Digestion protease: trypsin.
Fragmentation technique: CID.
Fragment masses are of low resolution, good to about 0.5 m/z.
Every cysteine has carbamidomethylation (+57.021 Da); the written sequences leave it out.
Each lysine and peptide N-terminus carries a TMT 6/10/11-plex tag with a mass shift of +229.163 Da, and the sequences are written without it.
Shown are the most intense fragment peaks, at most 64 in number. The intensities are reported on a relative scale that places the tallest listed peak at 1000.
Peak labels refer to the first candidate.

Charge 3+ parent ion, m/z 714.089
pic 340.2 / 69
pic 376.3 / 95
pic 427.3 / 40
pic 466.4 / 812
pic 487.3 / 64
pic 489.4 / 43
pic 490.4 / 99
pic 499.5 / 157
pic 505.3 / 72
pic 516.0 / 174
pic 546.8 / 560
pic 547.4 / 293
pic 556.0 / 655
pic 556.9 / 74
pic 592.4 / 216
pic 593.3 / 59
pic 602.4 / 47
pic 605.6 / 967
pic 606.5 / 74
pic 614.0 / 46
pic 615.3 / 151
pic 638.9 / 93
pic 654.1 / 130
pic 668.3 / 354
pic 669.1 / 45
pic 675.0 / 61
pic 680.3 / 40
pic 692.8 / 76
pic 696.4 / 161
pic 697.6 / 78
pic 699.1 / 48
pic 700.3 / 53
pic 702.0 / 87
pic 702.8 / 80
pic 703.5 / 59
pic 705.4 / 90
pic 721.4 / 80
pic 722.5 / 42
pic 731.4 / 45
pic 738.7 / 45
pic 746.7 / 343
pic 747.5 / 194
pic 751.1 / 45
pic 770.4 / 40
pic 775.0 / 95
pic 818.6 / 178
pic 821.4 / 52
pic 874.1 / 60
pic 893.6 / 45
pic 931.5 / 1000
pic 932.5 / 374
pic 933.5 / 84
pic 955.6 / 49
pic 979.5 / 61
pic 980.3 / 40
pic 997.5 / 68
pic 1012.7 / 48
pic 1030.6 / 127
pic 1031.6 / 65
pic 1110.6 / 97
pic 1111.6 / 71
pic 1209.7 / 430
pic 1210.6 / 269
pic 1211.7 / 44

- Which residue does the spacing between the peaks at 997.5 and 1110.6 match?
  The gap comes to 113.1. The residue that fits is leucine or isoleucine (L/I), residue mass 113.1.

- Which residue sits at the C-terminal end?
  Lysine, K.

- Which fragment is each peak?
  376.3: y1, 505.3: y2, 592.4: y3, 721.4: y4, 931.5: y6, 466.4: y6^2+, 1030.6: y7, 516.0: y7^2+, 680.3: y10^2+, 668.3: b4, 997.5: b7, 499.5: b7^2+, 1110.6: b8, 556.0: b8^2+, 1209.7: b9, 605.6: b9^2+, 654.1: b10^2+, 775.0: b12^2+, 818.6: b13^2+, 487.3: y2-H2O, 979.5: b7-H2O, 490.4: b7-H2O^2+, 546.8: b8-H2O^2+, 874.1: b14-H2O^2+, 593.3: y3 M+1, 722.5: y4 M+1, 932.5: y6 M+1, 980.3: b7-H2O M+1, 1031.6: y7 M+1, 1111.6: b8 M+1, 1210.6: b9 M+1

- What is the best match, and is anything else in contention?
  #1 LVPELDTIVPLEST(fo)K, good, 90%